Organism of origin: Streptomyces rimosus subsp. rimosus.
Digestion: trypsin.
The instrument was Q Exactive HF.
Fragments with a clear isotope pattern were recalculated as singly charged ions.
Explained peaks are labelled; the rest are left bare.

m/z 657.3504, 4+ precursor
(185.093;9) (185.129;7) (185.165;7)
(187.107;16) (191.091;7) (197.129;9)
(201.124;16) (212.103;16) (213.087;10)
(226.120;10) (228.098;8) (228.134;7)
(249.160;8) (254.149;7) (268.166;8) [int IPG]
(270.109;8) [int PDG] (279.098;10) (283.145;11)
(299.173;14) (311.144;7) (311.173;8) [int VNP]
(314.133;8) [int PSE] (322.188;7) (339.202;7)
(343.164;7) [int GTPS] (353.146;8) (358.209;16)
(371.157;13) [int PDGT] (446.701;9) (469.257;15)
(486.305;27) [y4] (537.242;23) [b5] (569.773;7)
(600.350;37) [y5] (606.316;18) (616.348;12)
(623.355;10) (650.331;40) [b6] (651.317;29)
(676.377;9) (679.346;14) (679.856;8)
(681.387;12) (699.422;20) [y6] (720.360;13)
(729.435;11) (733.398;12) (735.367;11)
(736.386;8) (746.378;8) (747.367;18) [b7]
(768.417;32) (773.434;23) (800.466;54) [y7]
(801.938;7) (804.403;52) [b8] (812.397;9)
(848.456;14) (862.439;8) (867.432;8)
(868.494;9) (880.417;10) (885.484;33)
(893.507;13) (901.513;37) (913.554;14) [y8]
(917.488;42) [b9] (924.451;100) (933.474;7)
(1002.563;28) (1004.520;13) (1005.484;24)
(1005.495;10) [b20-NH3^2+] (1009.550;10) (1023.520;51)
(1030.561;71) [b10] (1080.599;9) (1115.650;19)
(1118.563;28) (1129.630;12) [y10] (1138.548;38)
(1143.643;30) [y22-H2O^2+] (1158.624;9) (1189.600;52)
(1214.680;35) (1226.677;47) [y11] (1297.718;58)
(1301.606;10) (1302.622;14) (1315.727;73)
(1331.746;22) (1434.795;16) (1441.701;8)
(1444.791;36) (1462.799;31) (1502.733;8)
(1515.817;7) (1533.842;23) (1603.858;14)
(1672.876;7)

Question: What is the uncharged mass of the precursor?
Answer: 2625.372 Da, i.e. (m/z − 1.00728) × 4.

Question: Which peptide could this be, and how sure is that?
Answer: HNAVDIPGLLPDGTPSELTVNPTLR
Confidence: very strong